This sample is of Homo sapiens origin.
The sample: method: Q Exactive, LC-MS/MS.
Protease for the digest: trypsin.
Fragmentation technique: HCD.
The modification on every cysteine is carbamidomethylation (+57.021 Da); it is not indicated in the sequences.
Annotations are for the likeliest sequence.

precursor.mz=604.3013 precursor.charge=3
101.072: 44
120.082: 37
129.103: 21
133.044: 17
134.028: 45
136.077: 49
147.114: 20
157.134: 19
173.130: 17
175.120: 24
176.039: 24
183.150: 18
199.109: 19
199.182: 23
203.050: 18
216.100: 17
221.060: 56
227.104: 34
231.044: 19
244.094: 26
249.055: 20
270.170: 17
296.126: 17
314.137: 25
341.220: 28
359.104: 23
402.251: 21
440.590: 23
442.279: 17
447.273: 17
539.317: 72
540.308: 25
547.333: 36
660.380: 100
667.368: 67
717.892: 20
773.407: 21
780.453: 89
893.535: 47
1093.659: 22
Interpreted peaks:
175.12 y1 +R
402.25 y3 +NL
667.37 y5 +QH
780.45 y6 +L
893.54 y7 +L
447.27 y7^2+
1093.66 y9 +SL
547.33 y9^2+
660.38 y11^2+ +PE
717.89 y12^2+ +D
773.41 y13-H2O^2+
359.10 b3-H2O
133.04 a1
199.11 int PE-CO
227.10 int PE
296.13 int PES-H2O
314.14 int PES
540.31 int PESLL
101.07 imm. Q
Assignment: CSQ[+0.9840]DPESLLLQHNLR - high
Calculated mass: 1809.8679 Da; Precursor mass error: +7.8 ppm; Share of listed intensity explained: 53%; Bond coverage: 8 of 14; Neutral mass: 1809.882 Da